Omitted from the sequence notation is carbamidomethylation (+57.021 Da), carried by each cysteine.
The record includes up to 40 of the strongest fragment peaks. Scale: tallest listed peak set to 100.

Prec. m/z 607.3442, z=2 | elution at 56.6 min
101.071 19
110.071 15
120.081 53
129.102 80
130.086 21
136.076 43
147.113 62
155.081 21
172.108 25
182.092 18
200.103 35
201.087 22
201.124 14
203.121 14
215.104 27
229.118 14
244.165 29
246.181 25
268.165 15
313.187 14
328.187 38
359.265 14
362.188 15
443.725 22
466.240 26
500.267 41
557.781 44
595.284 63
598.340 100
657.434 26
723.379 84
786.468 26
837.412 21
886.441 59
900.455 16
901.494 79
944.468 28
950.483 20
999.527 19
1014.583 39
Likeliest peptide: QAIDEAQVIVK
Reliability: 99%
Modified residues: none | Chemical formula: C53H92N14O18 | Calculated mass: 1212.6714 Da | Error: +2.0 ppm | Intensity explained: 49% | Bonds covered: 7 of 10 | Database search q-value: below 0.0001 | Protein: DUF5053 domain-containing protein (DWX27_22930, A0AAQ0LJ06) | Taxon: Bacteroides intestinalis | Order not shown by the fragments: Q1-A2, A6-V8
Fragment matches: 598.34 -> prec-H2O++; 129.10 -> y1-H2O+; 901.49 -> y8+; 147.11 -> y1+; 1014.58 -> y9+; 200.10 -> b2+; 657.43 -> y6+; 786.47 -> y7+; 172.11 -> a2+; 246.18 -> y2+; 201.09 -> internal EA; 837.41 -> b8-H2O+; 130.09 -> y1-NH3+; 101.07 -> a1+; 182.09 -> b2-H2O+; 229.12 -> internal ID; 201.12 -> internal ID-CO; 359.27 -> y3+; 313.19 -> b3+

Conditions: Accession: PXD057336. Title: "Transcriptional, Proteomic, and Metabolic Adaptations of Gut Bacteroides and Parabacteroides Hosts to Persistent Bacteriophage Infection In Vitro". Peptides were generated by digestion with trypsin. Instrument: Orbitrap Exploris 480; fragmentation: HCD.